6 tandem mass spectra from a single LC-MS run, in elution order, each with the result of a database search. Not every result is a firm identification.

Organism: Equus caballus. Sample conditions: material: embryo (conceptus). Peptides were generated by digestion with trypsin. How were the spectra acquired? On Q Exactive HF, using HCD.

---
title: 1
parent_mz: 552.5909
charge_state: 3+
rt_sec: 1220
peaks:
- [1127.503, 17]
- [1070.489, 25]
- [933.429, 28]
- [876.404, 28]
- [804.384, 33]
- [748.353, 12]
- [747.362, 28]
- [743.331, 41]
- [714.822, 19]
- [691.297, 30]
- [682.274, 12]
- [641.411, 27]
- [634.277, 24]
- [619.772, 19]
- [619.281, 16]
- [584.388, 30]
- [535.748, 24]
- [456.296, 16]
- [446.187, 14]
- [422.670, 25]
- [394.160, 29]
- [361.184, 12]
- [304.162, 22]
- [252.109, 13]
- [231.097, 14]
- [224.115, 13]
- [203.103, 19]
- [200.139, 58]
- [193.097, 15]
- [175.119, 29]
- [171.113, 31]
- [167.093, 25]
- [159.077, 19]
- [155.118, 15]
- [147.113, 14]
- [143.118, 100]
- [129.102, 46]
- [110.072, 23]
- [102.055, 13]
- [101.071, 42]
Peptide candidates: {"AVTEQGH[Carbamidomethyl]ELSNEER": 0.25, "AVTEQGHE[Carbamidomethyl]LSNEER": 0.15, "AVTE[Carbamidomethyl]QGHELSNEER": 0.10, "AVTEQGHELSNEE[Carbamidomethyl]R": 0.10, "another sequence or form": 0.40}
These differ only in where the modification sits.
Matched peaks (best match):
a2: 143.118
immonium Q: 101.071
y12^2+: 743.331
b2: 171.113
y1: 175.119
y6: 747.362
y7: 876.404
y8: 1070.489
y5: 634.277
y8^2+: 535.748
immonium H: 110.072
y2: 304.162
internal-TE-28: 203.103
y10-17^2+: 619.772
y9: 1127.503
y10-18^2+: 619.281
internal-TE: 231.097
internal-GH[Carbamidomethyl]-28: 224.115
immonium E: 102.055
internal-GH[Carbamidomethyl]: 252.109

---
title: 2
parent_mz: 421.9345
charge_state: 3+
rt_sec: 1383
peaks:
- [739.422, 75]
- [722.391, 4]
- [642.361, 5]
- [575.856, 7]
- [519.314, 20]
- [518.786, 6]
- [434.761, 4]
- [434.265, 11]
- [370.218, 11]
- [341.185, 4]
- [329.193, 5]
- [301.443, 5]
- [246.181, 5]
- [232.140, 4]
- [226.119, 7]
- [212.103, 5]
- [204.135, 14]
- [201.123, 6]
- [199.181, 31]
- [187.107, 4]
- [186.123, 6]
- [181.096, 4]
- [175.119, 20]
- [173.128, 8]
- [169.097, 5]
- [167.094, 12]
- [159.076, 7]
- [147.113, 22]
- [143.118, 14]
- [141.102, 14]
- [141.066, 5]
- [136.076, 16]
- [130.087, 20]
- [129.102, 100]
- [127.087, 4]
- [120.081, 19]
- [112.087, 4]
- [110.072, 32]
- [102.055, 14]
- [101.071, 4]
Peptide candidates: {"IIGLKPQGK[Carbamidomethyl]PR": 0.40, "another sequence or form": 0.60}
Matched peaks:
y6: 739.422
a2: 199.181
y1: 175.119
y9^2+: 519.314
y7^2+: 434.265
y6^2+: 370.218
y10^2+: 575.856
y5: 642.361
y6-17: 722.391
immonium Q: 101.071
immonium R-17: 112.087

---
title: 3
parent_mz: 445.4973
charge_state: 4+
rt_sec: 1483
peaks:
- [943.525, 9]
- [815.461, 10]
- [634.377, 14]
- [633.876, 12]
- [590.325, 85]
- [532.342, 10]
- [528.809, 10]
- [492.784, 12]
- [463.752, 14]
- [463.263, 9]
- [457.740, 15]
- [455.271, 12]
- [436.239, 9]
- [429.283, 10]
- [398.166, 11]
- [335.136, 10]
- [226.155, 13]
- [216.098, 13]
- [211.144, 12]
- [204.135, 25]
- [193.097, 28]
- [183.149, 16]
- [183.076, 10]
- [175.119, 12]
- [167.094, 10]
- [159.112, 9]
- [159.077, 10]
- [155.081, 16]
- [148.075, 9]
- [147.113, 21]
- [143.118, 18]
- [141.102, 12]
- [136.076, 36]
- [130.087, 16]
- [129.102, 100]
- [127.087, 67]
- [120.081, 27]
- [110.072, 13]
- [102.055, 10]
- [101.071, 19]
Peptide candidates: {"EATNPPIIQEEKPK[Carbamidomethyl]K": 0.65, "another sequence or form": 0.35}
Matched peaks:
y1-18: 129.102
y1: 147.113
immonium Q: 101.071
y1-17: 130.087
y10^2+ isotope: 634.377
y7-17^2+: 463.752
y10^2+: 633.876
y11^3+: 455.271
b4-18: 398.166
y3: 429.283
b2-18: 183.076
y8^2+: 528.809
a1: 102.055
y6: 815.461
y7-18^2+: 463.263
y7: 943.525

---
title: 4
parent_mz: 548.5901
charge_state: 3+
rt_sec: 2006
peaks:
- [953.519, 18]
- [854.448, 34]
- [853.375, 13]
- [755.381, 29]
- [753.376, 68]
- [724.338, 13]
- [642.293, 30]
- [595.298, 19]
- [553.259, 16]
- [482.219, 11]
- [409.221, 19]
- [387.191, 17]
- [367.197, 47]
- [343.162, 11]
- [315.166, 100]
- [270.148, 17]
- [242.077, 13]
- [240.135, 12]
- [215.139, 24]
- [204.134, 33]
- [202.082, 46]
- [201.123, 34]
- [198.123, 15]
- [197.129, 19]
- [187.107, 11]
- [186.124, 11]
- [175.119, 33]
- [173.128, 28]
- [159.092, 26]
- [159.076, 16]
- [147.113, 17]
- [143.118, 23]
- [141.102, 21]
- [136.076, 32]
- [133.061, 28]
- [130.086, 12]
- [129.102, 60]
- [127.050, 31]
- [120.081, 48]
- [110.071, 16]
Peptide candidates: {"DC[Carbamidomethyl]GATWVVLGH[Carbamidomethyl]SER": 0.25, "DC[Carbamidomethyl]GATWVVLGHSE[Carbamidomethyl]R": 0.15, "another sequence or form": 0.60}
These differ only in where the modification sits.
Matched peaks (best match):
y7: 854.448
y1: 175.119
y5: 642.293
y6: 755.381
immonium W: 159.092
y8: 953.519
immonium H: 110.071

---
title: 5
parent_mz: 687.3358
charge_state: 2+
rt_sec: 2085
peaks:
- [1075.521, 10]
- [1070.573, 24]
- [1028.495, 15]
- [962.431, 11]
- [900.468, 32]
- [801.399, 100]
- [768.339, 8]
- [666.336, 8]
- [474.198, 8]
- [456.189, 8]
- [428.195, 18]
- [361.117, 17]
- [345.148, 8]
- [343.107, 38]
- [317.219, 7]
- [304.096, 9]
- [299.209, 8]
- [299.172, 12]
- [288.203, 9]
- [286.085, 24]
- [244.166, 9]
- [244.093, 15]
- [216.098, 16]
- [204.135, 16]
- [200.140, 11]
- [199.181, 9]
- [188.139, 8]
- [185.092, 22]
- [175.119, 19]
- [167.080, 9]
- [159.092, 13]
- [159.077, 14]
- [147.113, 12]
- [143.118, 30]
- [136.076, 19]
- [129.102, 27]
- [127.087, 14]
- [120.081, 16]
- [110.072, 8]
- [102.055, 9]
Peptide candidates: unassigned

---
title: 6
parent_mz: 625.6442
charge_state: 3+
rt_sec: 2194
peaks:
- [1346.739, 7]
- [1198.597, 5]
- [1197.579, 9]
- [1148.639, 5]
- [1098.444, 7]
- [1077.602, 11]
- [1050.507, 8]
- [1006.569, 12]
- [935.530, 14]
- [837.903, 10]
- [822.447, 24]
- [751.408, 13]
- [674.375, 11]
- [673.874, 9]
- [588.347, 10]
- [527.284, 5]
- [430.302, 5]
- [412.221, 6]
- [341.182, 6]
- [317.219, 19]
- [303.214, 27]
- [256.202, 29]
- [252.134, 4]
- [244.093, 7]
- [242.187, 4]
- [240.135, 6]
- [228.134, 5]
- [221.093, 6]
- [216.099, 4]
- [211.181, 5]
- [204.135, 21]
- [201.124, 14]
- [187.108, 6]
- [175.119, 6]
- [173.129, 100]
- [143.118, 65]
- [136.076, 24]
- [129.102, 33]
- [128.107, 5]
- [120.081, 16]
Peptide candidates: not identified